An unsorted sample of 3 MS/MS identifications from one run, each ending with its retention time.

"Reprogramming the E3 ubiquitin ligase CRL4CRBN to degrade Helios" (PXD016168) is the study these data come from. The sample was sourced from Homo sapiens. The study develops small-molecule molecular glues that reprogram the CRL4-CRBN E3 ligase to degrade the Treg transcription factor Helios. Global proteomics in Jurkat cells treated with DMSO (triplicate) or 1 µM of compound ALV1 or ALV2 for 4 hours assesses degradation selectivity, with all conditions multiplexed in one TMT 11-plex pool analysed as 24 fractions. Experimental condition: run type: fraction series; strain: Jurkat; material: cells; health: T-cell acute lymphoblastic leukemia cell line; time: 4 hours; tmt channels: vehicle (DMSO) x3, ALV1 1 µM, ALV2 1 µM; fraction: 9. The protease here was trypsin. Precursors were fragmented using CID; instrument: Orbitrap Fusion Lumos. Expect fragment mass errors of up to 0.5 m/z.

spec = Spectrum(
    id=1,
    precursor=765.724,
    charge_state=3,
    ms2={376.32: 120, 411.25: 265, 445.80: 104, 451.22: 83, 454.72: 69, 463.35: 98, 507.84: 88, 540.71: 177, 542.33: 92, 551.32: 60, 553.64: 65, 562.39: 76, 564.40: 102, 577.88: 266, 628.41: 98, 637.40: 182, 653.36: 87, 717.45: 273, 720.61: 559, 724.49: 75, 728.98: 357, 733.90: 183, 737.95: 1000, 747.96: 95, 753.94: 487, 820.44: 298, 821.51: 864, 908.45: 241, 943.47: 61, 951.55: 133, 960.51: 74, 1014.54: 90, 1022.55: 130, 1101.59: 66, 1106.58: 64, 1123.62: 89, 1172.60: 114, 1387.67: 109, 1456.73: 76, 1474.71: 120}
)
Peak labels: y1 376.32 | y5++ 411.25 | y6++ 454.72 | y2 463.35 | b8++ 507.84 | b9-H2O++ 542.33 | b9++ 551.32 | y8++ 562.39 | y3 564.40 | b10-H2O++ 577.88 | b11-H2O++ 628.41 | b11++ 637.40 | b5 717.45 | y4 724.49 | b13-H2O++ 728.98 | b13++ 737.95 | y5 821.51 | y6 908.45 | b7 943.47 | b17-H2O++ 951.55 | b17++ 960.51 | b8 1014.54 | y7 1022.55 | b9 1101.59 | y8-NH3 1106.58 | y8 1123.62 | b10 1172.60 | b12 1387.67 | b13-H2O 1456.73 | b13 1474.71
Sequences that fit:
1. [TMT6plex]-TSPTTPEASATNSPC[Carbamidomethyl]TSK[TMT6plex]: 0.99
RT (min): 26.5

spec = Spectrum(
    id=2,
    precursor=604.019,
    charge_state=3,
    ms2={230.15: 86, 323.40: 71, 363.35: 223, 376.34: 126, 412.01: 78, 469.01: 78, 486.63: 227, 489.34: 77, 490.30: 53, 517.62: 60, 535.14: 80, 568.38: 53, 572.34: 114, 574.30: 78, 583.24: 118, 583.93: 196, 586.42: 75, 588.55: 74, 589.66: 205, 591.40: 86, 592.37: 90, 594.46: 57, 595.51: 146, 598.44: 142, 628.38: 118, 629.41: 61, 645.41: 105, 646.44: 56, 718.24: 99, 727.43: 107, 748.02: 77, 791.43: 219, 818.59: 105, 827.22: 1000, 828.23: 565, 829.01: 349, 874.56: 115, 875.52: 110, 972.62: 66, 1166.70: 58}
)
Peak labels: b4++ 323.40 | y1 376.34 | b7++ 469.01 | y6++ 486.63 | b3 489.34 | b8++ 517.62 | y7++ 535.14 | y8++ 583.24 | y3 591.40 | precursor-H2O+++ 598.44 | b4-NH3 628.38 | b4-NH3 isotope 629.41 | b4 645.41 | b4 isotope 646.44 | b11++ 718.24 | y5 874.56
Sequences that fit:
1. [TMT6plex]-STARPPPPWSQK[TMT6plex]: 0.99
RT (min): 41.3

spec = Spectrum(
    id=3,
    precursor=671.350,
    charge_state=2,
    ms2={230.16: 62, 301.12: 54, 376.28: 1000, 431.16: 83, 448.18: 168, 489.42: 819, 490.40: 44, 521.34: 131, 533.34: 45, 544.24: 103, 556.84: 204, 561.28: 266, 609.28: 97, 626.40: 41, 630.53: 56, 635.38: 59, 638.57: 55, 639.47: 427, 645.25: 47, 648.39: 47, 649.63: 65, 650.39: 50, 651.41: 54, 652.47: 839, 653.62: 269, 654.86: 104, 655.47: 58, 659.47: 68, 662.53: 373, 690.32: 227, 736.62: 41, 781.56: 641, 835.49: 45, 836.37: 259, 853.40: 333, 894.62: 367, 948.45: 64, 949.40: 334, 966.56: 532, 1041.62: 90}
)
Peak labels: b2 230.16 | b3 301.12 | y1 376.28 | b4-NH3 431.16 | b4 448.18 | y2 489.42 | y2 isotope 490.40 | y6++ 521.34 | a5 533.34 | b5-NH3 544.24 | y7++ 556.84 | b5 561.28 | y3-NH3 635.38 | y3 652.47 | y3 isotope 653.62 | precursor-H2O++ 662.53 | b6 690.32 | y4 781.56 | b7-H2O 835.49 | b7-NH3 836.37 | b7 853.40 | y5 894.62 | b8-H2O 948.45 | b8-NH3 949.40 | b8 966.56 | y6 1041.62
Sequences that fit:
1. DNAM[Oxidation]LEYLK[TMT6plex]: 0.99
RT (min): 55.7